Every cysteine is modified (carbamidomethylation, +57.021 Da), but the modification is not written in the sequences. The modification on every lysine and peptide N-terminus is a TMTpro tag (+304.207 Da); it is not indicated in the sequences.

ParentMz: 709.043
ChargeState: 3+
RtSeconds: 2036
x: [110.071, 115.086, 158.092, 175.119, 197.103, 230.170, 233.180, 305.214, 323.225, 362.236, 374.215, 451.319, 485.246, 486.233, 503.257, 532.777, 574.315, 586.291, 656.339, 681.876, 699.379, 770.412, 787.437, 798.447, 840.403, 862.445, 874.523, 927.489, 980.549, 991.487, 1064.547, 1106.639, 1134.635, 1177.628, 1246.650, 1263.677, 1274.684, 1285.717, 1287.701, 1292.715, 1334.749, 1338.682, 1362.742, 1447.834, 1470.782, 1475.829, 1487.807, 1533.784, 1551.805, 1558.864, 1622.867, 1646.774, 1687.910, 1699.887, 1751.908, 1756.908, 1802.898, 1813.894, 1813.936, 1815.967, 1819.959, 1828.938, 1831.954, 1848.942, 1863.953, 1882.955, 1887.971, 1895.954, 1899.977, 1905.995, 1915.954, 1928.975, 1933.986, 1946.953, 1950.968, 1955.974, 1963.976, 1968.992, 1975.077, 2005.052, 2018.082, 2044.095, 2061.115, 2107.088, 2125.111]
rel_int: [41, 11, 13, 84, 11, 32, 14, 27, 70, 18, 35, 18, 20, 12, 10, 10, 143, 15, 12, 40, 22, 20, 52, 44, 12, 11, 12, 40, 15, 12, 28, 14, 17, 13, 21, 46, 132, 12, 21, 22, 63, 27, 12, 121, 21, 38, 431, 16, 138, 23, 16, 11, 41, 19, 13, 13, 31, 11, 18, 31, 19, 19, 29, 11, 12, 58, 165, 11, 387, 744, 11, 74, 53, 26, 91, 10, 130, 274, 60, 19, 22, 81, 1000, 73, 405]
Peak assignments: y13-CH4SO = 1487.807 | precursor = 2125.111 | b3 = 574.315 | y13 = 1551.805 | y11-CH4SO = 1274.684 | a11 = 1447.834 | y1 = 175.119 | a10 = 1334.749 | b15-NH3 = 1933.986 | b5 = 787.437 | b9 = 1263.677 | y7-CH4SO = 798.447 | b13-CH4SO = 1687.910 | imm. H = 110.071 | y8-CH4SO = 927.489 | b10^2 = 681.876 | b11 = 1475.829 | y3 = 374.215 | b14-CH4SO = 1815.967 | y9-CH4SO = 1064.547 | tag ion = 305.214 | y11 = 1338.682 | b12-CH4SO = 1558.864 | y6-CH4SO = 699.379 | b9-NH3 = 1246.650 | y4-H2O = 485.246 | b5-NH3 = 770.412 | y15-CH4SO = 1699.887 | b1 = 362.236 | b8 = 1134.635 | b12 = 1622.867 | y13-H2O = 1533.784 | y5-CH4SO = 586.291 | b7-NH3 = 980.549 | a8 = 1106.639 | y1-NH3 = 158.092 | b13 = 1751.908 | y10-CH4SO = 1177.628 | y4-NH3 = 486.233 | y8 = 991.487 | b10 = 1362.742 | y7 = 862.445 | y4 = 503.257
Rank 1: GPDGRPLHEVIM[Oxidation]EQAR
Conf.: 0.99
Could also be: -
Elemental formula: C84[13C]7H150N26[15N]2O28S
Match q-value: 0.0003
Source protein: Complex I intermediate-associated protein 30, mitochondrial (Ndufaf1, A6HPG9)
Species: Rattus norvegicus
Order not shown by the fragments: P2-D3, G4-R5, P6-H8, Q14-A15

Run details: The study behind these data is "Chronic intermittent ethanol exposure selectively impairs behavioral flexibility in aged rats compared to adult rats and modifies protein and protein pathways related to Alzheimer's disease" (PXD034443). Species of origin: Rattus norvegicus. Experimental condition: material: hippocampus; time: young adult (8 weeks old at start); tmt mix: ethanol gavage and water gavage rats; fraction: 20. The peptides result from digestion with trypsin. The mass spectrometer was Q Exactive HF.